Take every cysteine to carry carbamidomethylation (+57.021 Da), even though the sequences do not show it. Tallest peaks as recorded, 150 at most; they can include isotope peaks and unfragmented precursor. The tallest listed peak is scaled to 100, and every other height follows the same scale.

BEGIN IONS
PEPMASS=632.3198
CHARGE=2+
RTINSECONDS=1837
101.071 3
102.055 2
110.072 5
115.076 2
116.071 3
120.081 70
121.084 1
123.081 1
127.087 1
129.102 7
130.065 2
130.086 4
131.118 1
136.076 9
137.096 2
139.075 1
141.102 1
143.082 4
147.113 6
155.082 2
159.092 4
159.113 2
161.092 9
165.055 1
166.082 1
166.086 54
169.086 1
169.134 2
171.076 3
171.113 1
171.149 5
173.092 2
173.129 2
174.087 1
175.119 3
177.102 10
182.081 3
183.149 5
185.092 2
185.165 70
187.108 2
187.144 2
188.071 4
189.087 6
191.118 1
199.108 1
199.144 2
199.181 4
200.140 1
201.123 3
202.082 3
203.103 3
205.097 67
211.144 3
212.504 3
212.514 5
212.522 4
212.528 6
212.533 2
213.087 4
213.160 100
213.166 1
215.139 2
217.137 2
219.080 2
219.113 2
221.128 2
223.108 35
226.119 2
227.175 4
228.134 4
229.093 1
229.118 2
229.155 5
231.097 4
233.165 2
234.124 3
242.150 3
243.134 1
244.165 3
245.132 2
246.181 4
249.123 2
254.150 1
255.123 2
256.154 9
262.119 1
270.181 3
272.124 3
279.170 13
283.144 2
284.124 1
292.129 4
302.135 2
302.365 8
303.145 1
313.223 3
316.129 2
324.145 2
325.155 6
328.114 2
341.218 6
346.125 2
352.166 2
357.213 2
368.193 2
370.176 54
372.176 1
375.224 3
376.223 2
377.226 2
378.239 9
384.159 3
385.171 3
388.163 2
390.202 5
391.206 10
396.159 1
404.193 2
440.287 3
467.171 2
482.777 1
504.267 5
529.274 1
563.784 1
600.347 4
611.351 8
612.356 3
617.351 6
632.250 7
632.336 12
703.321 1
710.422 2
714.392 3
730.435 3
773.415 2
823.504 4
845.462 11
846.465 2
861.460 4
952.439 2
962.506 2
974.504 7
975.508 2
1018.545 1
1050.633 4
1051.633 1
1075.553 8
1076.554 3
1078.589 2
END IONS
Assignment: TSTEDILEEVK
Confidence: 90%
PTMs: none | Formula: C53H90N12O23 | Error: +0.7 ppm | Share of listed intensity explained: 11% | Termini: one end was not made by the enzyme | Residues whose order the peaks leave open: T1-S2
Peak labels: 102.055 is immonium E | 129.102 is y1-H2O+ | 130.086 is y1-NH3+ | 147.113 is y1+ | 161.092 is a2+ | 171.076 is b2-H2O+ | 189.087 is b2+ | 229.155 is y2-NH3+ | 246.181 is y2+ | 272.124 is b3-H2O+ | 357.213 is y3-H2O+ | 375.224 is y3+ | 504.267 is y4+ | 529.274 is y9-H2O++ | 617.351 is y5+ | 730.435 is y6+ | 845.462 is y7+ | 846.465 is y7+ isotope | 974.504 is y8+ | 975.508 is y8+ isotope | 1075.553 is y9+ | 1076.554 is y9+ isotope

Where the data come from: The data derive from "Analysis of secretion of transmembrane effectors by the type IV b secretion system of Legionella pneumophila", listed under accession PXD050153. Sample species: Legionella pneumophila. Peptides were generated by digestion with trypsin. The measurements used Q Exactive as the mass spectrometer and HCD for fragmentation.